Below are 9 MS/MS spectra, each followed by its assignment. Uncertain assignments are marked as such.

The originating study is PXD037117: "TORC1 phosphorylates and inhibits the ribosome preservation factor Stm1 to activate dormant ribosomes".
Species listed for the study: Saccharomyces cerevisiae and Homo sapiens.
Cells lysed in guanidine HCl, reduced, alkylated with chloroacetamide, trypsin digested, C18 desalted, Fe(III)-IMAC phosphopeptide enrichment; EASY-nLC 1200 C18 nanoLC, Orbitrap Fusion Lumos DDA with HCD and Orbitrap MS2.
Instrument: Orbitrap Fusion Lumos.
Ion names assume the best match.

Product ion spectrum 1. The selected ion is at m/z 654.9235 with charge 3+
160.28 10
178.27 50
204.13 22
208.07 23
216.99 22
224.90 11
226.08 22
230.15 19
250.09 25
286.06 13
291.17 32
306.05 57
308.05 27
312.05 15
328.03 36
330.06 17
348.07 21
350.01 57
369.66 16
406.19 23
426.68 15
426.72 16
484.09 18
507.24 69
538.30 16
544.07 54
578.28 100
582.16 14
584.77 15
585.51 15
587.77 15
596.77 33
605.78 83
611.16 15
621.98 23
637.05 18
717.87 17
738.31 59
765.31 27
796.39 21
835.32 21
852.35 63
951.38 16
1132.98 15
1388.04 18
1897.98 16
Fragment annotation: y2 +GK (204.13); y3 +S (291.17); y4 +D (406.19); y5 +T (507.24); y6 +A (578.28); y7 +C(+57.02) (738.31); y7^2 (369.66); y8 +N (852.35); y8^2 (426.68); b2 +KT (230.15); b6 (765.31); b8 +EG (951.38); y8-NH3 (835.32); b5-H3PO4 (538.30); b7-H3PO4 (796.39)
Leading candidate: KTPT(+79.97)QEEGC(+57.02)NC(+57.02)ATDSGK (medium, 65%) or KT(+79.97)PTQEEGC(+57.02)NC(+57.02)ATDSGK (very low, 35%)
The doubt is over which residue is modified.

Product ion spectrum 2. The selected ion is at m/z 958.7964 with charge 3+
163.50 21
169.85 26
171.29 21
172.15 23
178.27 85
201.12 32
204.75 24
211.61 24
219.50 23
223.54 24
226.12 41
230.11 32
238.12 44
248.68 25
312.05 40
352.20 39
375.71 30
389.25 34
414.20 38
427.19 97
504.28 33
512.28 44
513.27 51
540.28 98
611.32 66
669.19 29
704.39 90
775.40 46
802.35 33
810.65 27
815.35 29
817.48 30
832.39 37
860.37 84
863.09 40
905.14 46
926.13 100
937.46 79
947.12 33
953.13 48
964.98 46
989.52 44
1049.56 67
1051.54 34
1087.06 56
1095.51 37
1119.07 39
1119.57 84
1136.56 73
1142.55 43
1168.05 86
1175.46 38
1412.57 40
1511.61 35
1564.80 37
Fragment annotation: none
Leading candidate: no reliable match

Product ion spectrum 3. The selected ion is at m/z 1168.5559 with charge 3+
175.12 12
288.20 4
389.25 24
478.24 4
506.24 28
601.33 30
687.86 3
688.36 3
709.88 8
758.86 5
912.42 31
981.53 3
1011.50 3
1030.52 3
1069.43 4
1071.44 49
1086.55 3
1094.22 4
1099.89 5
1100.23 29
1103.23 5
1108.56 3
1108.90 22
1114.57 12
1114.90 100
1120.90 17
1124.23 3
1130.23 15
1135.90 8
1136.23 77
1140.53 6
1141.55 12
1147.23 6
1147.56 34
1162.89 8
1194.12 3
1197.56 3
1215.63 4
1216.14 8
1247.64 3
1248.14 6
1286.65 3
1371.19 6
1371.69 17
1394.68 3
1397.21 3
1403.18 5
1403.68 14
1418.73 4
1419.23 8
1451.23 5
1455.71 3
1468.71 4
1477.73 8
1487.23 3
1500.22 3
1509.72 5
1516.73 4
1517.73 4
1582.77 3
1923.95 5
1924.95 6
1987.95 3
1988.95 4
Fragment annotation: none
Leading candidate: no reliable match

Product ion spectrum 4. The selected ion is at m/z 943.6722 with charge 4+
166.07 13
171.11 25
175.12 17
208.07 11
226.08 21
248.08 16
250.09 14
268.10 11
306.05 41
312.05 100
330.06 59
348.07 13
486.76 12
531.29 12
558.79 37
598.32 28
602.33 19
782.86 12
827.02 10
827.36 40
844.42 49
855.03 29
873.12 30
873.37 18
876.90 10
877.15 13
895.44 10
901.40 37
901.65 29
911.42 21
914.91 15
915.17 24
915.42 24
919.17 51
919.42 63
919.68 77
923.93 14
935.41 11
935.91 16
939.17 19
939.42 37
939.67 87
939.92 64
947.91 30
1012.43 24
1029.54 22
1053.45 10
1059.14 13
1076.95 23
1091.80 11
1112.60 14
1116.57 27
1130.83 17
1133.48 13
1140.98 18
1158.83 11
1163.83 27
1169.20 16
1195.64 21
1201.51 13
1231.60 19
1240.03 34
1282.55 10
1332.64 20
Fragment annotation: y1 +R (175.12); y4 +NIE (531.29); y5 +A (602.33); y7 +NQ (844.42); y8^2 +K (486.76); y9 +G (1029.54); y10 +S (1116.57); y10^2 (558.79); y11 +D (1231.60); y12 +T (1332.64); y17^2 (947.91); y18^2 +E (1012.43); y19^2 +E (1076.95); y20^2 +Q (1140.98); y22^2 +PT (1240.03); y22^3 (827.02); b2 +VA (171.11); b16^2 (939.42); b11-H3PO4 (1195.64); b11-H3PO4^2 (598.32); precursor-H3PO4^4 (919.17); precursor-H2O^4 (939.17); precursor-H3PO4^4 M+1 (919.42); precursor-H3PO4^4 M+2 (919.68); b16^2 M+1 (939.92)
Leading candidate: VAIS(+79.97)ENNQKKTPTQEEGC(+57.02)NC(+57.02)ATDSGKNQANIER (low, 60%) or VAISENNQKKT(+79.97)PTQEEGC(+57.02)NC(+57.02)ATDSGKNQANIER (very low, 35%)
The doubt is over which residue is modified.

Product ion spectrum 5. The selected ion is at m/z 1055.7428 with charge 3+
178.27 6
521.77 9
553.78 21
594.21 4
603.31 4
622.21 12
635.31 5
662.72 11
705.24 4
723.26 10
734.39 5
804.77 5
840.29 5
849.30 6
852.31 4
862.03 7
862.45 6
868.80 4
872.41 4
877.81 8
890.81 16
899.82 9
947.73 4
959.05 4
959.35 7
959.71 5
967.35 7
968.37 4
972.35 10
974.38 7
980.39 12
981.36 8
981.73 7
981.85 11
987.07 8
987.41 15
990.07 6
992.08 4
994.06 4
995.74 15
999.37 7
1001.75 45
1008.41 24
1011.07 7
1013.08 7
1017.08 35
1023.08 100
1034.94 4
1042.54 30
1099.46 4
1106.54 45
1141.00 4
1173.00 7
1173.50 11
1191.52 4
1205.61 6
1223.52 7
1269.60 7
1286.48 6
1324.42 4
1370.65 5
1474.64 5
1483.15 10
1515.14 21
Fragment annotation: none
Leading candidate: unassigned

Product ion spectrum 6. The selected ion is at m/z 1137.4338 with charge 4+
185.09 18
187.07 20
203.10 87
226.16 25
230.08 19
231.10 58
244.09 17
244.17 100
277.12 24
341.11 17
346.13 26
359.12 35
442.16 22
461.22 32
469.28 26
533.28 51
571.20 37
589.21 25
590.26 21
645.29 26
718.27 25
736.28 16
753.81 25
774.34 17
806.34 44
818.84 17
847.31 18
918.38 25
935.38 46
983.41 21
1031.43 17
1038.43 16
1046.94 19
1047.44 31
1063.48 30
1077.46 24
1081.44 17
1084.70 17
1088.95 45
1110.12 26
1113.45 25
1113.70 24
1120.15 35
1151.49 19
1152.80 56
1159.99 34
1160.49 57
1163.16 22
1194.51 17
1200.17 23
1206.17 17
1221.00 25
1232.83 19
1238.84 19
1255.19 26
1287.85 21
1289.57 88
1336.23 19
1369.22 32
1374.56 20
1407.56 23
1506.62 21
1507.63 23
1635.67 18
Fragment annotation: none
Leading candidate: unknown

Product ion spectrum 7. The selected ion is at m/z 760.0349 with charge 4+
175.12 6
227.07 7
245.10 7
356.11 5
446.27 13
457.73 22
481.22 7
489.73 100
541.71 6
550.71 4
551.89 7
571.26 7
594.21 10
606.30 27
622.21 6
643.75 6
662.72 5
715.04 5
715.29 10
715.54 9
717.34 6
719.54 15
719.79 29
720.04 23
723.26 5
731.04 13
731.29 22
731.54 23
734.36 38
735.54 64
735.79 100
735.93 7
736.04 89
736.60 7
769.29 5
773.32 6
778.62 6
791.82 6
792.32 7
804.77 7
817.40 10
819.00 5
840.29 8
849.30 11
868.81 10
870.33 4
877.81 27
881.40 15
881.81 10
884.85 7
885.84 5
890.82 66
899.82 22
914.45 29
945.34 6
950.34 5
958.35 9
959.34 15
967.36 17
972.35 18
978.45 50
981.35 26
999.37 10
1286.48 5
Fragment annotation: none
Leading candidate: no confident match

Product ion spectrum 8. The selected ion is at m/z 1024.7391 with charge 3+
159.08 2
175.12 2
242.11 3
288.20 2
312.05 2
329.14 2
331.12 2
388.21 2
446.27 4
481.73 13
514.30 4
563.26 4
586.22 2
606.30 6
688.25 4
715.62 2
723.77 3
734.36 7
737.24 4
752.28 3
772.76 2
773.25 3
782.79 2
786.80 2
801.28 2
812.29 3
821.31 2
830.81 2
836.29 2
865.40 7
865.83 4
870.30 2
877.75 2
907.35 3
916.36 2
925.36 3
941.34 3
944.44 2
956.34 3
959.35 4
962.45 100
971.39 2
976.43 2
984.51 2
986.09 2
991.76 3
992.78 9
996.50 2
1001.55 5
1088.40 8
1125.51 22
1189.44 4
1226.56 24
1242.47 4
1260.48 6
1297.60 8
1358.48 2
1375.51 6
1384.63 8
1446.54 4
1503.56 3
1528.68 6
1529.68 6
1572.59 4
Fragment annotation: y1 +R (175.12); y2 +L (288.20); y4 +SA (446.27); y5 +C(+57.02) (606.30); y6 +Q (734.36); y7 +M (865.40); y8 +P (962.45); y8^2 (481.73); y9 +Y (1125.51); y9^2 (563.26); y10 +T (1226.56); y11 +A (1297.60); y12 +S (1384.63); y14 +GS (1528.68); b12^2 (737.24); b13^2 +A (772.76); b14^2 +G (801.28); y8-H2O (944.44); b7-H3PO4 (812.29); b8-H3PO4 (959.35); b9-H3PO4 (1088.40); b10-H3PO4 (1189.44); b11-H3PO4 (1260.48); b12-H3PO4 (1375.51); b12-H3PO4^2 (688.25); b13-H3PO4 (1446.54); b13-H3PO4^2 (723.77); b14-H3PO4 (1503.56); b14-H3PO4^2 (752.28); b18-H3PO4^2 (925.36); int. SA (159.08); int. DAGS (331.12); b13^2 M+1 (773.25); y14 M+1 (1529.68)
Leading candidate: MS(+79.97)DEEHTFETADAGSSATYPMQC(+57.02)SALR (medium, 65%) or MSDEEHT(+79.97)FETADAGSSATYPMQC(+57.02)SALR (very low, 30%)
The doubt is over which residue is modified.

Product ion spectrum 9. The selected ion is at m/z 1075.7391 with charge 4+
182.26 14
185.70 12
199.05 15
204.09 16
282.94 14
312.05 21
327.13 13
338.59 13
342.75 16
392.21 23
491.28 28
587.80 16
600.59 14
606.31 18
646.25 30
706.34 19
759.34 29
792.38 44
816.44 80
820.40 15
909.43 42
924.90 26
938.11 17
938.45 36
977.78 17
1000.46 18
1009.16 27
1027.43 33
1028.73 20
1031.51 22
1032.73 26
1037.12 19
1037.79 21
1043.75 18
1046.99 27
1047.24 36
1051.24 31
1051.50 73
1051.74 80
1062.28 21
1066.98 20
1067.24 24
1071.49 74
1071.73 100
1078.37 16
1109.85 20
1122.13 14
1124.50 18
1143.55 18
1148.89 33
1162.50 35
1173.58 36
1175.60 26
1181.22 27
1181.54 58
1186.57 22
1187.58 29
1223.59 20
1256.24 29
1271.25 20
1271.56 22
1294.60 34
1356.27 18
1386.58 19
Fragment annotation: none
Leading candidate: none found